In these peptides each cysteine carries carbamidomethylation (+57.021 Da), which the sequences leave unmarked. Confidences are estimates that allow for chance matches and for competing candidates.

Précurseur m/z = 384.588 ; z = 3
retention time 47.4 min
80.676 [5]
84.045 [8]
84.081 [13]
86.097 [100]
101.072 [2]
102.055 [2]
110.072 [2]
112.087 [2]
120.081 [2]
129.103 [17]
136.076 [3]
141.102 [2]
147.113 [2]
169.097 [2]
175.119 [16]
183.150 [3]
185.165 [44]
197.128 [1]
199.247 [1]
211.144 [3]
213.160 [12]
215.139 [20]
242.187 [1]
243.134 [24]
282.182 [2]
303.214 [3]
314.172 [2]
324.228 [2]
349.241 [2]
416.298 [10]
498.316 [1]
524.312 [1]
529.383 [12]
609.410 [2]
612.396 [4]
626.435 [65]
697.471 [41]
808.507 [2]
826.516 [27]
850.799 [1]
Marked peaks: 86.10 = imm(L/I), 626.44 = y5, 185.17 = a2, 697.47 = y6, 826.52 = y7, 243.13 = int LE, 215.14 = int LE-CO, 175.12 = y1, 84.08 = imm(K-NH3), 213.16 = b2, 529.38 = y4, 416.30 = y3, 84.05 = imm(E-H2O), 211.14 = int PL, 303.21 = y2, 183.15 = int PL-CO, 102.06 = imm(E), 314.17 = int LEA, 169.10 = int AP, 808.51 = y7-H2O, 349.24 = y6++, 112.09 = imm(R-NH3), 609.41 = y5-NH3, 141.10 = int AP-CO, 282.18 = int APL, 324.23 = int PLL, 242.19 = int LK
Hits:
- LVLEAPLLKR (confidence 99%)
Modified residues: none; Protein match: Major egg antigen (A0A5K4F2D7); Protein positions: 347-356; Measured neutral mass: 1150.742 Da

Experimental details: The sample is from Schistosoma mansoni. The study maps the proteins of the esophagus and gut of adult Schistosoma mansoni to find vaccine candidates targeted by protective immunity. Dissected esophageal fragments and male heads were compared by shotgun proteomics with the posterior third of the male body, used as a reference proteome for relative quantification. Experimental condition: material: esophageal fragment; time: adult, 45 days after mouse infection. The proteins were cleaved with trypsin.